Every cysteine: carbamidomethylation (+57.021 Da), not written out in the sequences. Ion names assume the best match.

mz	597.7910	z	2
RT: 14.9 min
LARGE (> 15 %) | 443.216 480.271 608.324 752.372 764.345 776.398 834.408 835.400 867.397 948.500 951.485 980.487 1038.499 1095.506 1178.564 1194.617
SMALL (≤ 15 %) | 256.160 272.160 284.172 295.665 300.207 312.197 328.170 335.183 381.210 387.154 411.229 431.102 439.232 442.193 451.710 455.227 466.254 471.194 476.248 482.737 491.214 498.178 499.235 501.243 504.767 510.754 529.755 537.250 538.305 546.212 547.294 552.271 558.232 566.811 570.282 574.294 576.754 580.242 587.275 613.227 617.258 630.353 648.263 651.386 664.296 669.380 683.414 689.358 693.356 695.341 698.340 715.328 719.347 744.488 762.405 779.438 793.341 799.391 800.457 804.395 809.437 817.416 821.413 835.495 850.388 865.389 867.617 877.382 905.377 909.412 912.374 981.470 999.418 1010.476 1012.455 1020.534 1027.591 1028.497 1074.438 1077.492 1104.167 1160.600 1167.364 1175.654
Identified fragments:
608.324,y5
695.341,y6 +S
752.372,y7 +G
867.397,y8 +D
980.487,y9 +L
1095.506,y10 +D
443.216,b4
587.275,b6 +GS
715.328,b7 +Q
1077.492,y10-H2O
Best match: VDLDGSQAYAR
Confidence: 99%
Modified residues: none; Calculated monoisotopic mass: 1193.5677 Da; Precursor error: -0.2 ppm; Cleavages seen: 7 of 10; Measured neutral mass: 1193.567 Da; Residues the ladder does not order: A8-R11

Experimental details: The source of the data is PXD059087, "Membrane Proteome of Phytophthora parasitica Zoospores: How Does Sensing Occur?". Sample: Phytophthora nicotianae. Sample conditions: material: zoospore flagella membrane fraction; time: zoospore stage; medium: V8 liquid medium, then 2% water agar for 7 days, zoospores released in water; extract: membrane-enriched (Mem-PER), SDS-PAGE gel band in-gel tryptic digest. The peptides come from proteins digested with trypsin. Instrument = timsTOF Pro.